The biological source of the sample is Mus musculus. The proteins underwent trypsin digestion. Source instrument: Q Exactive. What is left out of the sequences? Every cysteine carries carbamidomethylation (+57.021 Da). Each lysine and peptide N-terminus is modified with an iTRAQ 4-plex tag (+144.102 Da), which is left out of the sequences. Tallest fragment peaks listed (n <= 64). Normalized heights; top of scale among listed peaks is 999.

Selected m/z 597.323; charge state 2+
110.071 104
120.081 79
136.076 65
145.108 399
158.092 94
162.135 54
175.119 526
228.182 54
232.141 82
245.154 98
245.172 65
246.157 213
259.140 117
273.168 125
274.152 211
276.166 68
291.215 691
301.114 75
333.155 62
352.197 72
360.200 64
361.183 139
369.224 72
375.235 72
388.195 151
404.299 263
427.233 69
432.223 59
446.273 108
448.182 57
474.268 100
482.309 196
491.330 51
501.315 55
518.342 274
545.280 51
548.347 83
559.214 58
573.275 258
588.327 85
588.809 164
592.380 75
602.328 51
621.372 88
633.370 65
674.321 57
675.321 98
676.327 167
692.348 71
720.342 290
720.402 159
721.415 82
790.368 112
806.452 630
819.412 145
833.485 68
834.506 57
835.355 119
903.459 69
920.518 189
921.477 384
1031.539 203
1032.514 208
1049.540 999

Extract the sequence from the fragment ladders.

The 2+ precursor ion, m/z 597.323, has neutral mass 1192.631 Da.

Series: y; read from: C-terminus; start: water plus a proton (19.018):
y1 175.119: +156.101 = R
y2 276.166: +101.047 = T
y3 375.235: +99.069 = V
y5 621.372: +246.137 = perhaps F + V (order unknown)
y7 806.452: +185.080 = perhaps A + N, or G + Q (order unknown)
y8 921.477: +115.025 = D
Delta (MH+ - last y): 272.16 = Q with the terminal +144.10

We read the b series from the N-terminus, starting from a proton (1.007):
b1 273.168: +272.161 = Q with the terminal +144.10
b2 388.195: +115.027 = D
b4 573.275: +185.080 = perhaps A + N, or G + Q (order unknown)
b5 720.342: +147.067 = F
b6 819.412: +99.070 = V
Last b -> MH+ - H2O (whole peptide): 356.22 = an open gap

Partial sequence: QD{185.080}FVVTR.

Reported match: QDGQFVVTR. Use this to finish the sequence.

185.080: GQ, 185.080 by calculation
Calculated mass 1192.632 Da; observed 1192.631 Da.

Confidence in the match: very high
Labelled peaks:
- 120.081: immonium F
- 145.108: cleaved tag
- 158.092: y1-NH3
- 175.119: y1
- 245.172: a1
- 259.140: y2-NH3
- 273.168: b1
- 276.166: y2
- 301.114: internal DGQ
- 333.155: internal GQF
- 360.200: a2
- 375.235: y3
- 388.195: b2
- 432.223: internal GQFV
- 448.182: internal DGQF
- 474.268: internal QFVV
- 545.280: a4
- 573.275: b4
- 588.809: p-NH3++
- 621.372: y5
- 692.348: a5
- 720.342: b5
- 806.452: y7
- 819.412: b6
- 921.477: y8